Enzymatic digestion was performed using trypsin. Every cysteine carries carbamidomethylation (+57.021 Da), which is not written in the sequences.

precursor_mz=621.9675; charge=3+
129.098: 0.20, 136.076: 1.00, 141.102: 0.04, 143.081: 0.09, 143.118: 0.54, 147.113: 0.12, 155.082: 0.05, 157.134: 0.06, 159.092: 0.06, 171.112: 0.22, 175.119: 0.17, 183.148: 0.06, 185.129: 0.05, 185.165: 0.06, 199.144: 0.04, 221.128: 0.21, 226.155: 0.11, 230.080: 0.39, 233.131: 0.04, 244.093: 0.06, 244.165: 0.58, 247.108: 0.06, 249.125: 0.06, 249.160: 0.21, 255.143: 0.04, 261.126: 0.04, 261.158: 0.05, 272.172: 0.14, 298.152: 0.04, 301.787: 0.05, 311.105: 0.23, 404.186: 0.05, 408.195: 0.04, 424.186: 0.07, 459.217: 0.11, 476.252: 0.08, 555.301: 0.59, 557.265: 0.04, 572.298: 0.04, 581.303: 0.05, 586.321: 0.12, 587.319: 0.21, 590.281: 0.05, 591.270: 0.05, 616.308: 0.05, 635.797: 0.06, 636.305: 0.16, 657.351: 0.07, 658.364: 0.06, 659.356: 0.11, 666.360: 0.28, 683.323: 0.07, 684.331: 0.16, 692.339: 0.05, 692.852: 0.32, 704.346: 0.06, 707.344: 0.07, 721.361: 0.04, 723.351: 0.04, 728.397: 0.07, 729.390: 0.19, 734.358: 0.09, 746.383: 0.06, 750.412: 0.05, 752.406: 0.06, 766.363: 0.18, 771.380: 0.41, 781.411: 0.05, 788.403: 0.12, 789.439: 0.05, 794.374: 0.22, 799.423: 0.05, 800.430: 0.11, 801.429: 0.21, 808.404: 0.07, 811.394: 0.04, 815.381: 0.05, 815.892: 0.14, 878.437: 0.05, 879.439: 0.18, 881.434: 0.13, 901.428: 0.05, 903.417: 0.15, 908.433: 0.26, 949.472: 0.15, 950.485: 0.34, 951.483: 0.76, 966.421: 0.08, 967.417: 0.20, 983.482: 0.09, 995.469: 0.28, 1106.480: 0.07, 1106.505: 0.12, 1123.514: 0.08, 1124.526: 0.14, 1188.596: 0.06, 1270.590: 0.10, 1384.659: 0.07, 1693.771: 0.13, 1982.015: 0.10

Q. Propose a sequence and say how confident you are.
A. AVYM[Oxidation]LFQSHSEPWPR 0.99

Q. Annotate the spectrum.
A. y1 175.12; y2 272.17; y4 555.30; y6 771.38; y7 908.43; y8 995.47; y9 1123.51; y10 1270.59; y10++ 635.80; y11++ 692.34; y13 1693.77; b2 171.11; y2-NH3 255.14; y9-NH3 1106.51; b6-H2O 723.35; a2 143.12; M[Oxidation]LF internal 408.20; YM[Oxidation]L internal 424.19; LFQS internal 476.25; immonium Y 136.08; immonium W 159.09
Apparently also in the isolation window: AAFKPAYEAIAAAGDAVPK [z=3] - b2 143.08; y1 147.11; y2 244.17; y6 586.32; y7 657.35; y9 799.42; b8 878.44; b9 949.47